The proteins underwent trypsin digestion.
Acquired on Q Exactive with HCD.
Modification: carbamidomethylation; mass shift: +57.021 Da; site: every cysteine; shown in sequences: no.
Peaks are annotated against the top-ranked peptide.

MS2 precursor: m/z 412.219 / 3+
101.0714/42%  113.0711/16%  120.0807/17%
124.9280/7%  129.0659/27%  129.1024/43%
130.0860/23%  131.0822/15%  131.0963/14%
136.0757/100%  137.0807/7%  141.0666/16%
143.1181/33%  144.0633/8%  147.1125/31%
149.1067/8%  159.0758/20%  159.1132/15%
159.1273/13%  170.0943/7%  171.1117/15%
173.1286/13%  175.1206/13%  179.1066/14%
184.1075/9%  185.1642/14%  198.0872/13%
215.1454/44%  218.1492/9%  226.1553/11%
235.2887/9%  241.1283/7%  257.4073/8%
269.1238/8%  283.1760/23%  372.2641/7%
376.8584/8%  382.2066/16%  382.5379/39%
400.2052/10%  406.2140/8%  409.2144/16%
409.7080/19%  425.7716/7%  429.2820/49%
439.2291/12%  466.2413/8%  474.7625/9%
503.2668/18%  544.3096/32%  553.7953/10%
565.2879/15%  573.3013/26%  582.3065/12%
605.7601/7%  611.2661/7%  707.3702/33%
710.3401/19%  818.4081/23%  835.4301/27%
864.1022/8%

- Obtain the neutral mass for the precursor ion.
  A neutral mass of 1233.635 Da follows from (m/z − 1.00728) × 3.

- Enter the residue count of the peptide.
  The peptide has 12 residues.

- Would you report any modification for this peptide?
  No reportable modification.

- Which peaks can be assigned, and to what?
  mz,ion
101.0714,a2+
129.0659,b2+
129.1024,y1-H2O+
130.0860,y1-NH3+
131.0822,int(GT-CO)
136.0757,Y immonium
137.0807,Y immonium 13C
141.0666,int(GT-H2O)
143.1181,int(GL-CO)
147.1125,y1+
159.0758,int(GT)
171.1117,int(GL)
215.1454,y4++
226.1553,int(PK)
269.1238,b4-H2O+
283.1760,int(GPK)
372.2641,y3+
382.2066,b5-H2O+
406.2140,prec-H2O+++
409.2144,y7-H2O++
409.7080,y7-NH3++
429.2820,y4+
474.7625,y8++
503.2668,y9++
544.3096,y5+
553.7953,y10++
573.3013,y11-H2O++
582.3065,y11++
707.3702,y6+
818.4081,y7-NH3+
835.4301,y7+

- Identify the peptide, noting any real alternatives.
  AGTGLQYDGPKK (secure, 99%)

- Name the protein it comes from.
  Photosystem II 5 kDa protein, chloroplastic (LOC112282660, A0A2K1KHW2), residues 80 to 91 (other genes whose proteins hold it: 1).